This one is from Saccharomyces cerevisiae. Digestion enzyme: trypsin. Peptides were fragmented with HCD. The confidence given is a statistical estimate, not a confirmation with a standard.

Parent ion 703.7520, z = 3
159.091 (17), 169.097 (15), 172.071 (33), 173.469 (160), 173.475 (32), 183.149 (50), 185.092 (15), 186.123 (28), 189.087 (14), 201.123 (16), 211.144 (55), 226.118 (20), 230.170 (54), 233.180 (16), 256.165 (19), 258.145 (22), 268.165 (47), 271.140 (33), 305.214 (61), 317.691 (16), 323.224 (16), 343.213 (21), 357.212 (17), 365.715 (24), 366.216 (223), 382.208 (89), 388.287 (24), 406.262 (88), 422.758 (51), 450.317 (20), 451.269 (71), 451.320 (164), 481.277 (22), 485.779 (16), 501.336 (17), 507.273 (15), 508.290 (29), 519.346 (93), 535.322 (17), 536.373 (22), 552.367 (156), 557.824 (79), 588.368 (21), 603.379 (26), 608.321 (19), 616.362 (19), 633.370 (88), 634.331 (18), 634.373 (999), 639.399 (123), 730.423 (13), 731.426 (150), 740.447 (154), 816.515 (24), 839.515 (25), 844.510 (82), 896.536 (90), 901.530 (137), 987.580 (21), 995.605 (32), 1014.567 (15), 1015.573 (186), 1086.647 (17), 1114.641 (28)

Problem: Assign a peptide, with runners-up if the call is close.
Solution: [+304.2054]-TLDPLGNVVGVTSTK[+304.2054]
Estimated probability: 99%
Alternatives: none

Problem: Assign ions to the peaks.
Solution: 451.320 y1, 552.367 y2, 639.399 y3, 740.447 y4, 839.515 y5, 896.536 y6, 995.605 y7, 633.370 y10^2, 406.262 b1, 519.346 b2, 634.373 b3, 731.426 b4, 844.510 b5, 901.530 b6, 1015.573 b7, 1114.641 b8, 501.336 b2-18, 616.362 b3-18, 816.515 a5, 987.580 a7, 1086.647 a8, 172.071 int GN, 183.149 int PL-28, 189.087 int TS, 201.123 int VT, 211.144 int PL, 256.165 int VVG, 258.145 int GVT, 268.165 int PLG, 271.140 int GNV, 357.212 int VGVT, 382.208 int PLGN, 481.277 int PLGNV, 305.214 cleaved tag